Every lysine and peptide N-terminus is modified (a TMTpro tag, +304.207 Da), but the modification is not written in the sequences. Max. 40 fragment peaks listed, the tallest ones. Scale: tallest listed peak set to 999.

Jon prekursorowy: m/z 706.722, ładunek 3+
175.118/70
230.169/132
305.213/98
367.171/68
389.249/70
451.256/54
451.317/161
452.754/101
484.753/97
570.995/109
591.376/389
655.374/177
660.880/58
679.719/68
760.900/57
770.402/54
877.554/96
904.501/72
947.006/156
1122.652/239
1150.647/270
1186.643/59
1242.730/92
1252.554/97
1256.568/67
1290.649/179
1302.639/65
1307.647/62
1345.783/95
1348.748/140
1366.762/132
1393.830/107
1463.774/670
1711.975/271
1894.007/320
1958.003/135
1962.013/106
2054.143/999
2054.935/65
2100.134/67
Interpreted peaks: 451.317 y1 +K, 655.374 y3 +GM[Oxidation], 770.402 y4 +N[Deamidated], 484.753 y6^2 +PT, 1150.647 b8, 1348.748 b10 +PT, 1463.774 b11 +N[Deamidated], 760.900 b12^2 +G, 591.376 y3-64, 904.501 y6-64, 452.754 y6-64^2, 1122.652 a8, 305.213 tag ion
Proposed peptide: SRPFIASSPTN[Deamidated]GM[Oxidation]K
Confidence in the match: 0.65
Neutral mass: 2117.144 Da

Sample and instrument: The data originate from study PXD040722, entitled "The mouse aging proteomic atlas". Material from Mus musculus was analysed. Sample details: strain: C57BL/6J; genotype: wild type; mixed in run: ages 6, 15, 24 and 30 months. Digestion of the proteins employed trypsin. The instrument used was Orbitrap Fusion Lumos.